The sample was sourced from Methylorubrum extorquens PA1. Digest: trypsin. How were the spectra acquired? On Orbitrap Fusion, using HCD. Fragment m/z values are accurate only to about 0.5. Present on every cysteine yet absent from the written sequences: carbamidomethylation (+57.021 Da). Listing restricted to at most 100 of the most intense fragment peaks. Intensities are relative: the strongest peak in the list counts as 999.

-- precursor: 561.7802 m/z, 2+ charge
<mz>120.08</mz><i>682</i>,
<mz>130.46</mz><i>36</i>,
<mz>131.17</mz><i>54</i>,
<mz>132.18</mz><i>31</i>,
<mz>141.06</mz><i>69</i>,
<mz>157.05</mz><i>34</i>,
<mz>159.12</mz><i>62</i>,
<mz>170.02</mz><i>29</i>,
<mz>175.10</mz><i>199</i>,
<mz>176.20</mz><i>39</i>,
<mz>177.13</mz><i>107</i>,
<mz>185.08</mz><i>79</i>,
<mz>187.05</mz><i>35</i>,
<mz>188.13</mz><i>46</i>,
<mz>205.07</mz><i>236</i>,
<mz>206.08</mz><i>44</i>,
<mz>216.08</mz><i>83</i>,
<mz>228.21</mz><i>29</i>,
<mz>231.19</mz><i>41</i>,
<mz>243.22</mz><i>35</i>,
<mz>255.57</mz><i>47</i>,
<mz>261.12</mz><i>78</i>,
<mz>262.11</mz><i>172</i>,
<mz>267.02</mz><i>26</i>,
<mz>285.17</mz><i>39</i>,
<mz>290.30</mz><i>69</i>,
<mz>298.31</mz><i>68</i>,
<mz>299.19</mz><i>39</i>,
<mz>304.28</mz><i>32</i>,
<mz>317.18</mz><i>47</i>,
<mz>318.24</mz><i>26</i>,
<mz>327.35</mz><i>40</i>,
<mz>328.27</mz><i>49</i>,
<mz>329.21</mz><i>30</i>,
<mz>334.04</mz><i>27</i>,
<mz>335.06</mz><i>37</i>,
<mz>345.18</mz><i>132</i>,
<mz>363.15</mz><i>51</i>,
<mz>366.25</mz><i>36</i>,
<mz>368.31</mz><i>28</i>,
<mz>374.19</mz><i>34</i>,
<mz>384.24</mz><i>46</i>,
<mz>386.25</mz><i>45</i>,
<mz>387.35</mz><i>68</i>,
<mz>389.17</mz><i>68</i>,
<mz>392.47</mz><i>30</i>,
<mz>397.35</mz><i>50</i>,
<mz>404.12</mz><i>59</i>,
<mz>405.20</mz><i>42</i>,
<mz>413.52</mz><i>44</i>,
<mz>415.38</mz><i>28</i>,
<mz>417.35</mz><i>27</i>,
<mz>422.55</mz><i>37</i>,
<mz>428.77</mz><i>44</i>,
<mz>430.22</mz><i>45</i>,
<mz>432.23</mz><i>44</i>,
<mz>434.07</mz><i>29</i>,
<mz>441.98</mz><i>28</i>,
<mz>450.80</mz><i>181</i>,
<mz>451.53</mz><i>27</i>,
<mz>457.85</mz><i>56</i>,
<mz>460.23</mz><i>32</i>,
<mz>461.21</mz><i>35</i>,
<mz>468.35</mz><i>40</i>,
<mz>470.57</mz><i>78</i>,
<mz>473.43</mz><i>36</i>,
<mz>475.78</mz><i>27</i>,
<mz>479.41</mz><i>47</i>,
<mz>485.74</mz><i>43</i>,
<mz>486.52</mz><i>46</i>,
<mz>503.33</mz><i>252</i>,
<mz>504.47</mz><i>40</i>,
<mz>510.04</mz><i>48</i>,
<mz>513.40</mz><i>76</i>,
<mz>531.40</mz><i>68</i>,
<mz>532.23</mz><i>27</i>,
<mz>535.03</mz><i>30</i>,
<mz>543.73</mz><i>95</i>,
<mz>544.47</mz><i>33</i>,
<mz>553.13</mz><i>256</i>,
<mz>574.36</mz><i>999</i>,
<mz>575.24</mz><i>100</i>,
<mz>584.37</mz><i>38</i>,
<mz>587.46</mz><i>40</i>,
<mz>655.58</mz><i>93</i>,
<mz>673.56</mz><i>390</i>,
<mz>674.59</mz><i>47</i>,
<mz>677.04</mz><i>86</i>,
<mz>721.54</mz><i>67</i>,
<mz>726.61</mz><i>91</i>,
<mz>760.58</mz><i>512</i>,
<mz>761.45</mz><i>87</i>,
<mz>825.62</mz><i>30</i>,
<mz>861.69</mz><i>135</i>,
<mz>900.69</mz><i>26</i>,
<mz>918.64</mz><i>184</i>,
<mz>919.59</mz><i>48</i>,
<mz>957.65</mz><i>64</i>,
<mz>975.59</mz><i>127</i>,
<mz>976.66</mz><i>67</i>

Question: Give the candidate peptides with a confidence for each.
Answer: FGGTSVANVDR
Conf.: 99%

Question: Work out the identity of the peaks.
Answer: 175.10 -> y1, 177.13 -> a2, 205.07 -> b2, 262.11 -> b3, 290.30 -> y2, 345.18 -> b4-18, 363.15 -> b4, 389.17 -> y3, 432.23 -> b5-18, 450.80 -> y9-18^2+, 503.33 -> y4, 504.47 -> y4 isotope, 531.40 -> b6-18, 532.23 -> b6-18 isotope, 553.13 -> p-18^2+, 574.36 -> y5, 575.24 -> y5 isotope, 655.58 -> y6-18, 673.56 -> y6, 674.59 -> y6 isotope, 760.58 -> y7, 761.45 -> y7 isotope, 861.69 -> y8, 918.64 -> y9, 919.59 -> y9 isotope, 957.65 -> y10-18, 975.59 -> y10, 976.66 -> y10 isotope

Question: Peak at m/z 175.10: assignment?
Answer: The peak at m/z 175.10 comes from y1, that is, the last residue (R), charge 1+.

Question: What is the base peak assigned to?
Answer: The annotation at m/z 574.36 is y5, which stands for the last 5 residues (ANVDR), charge 1+.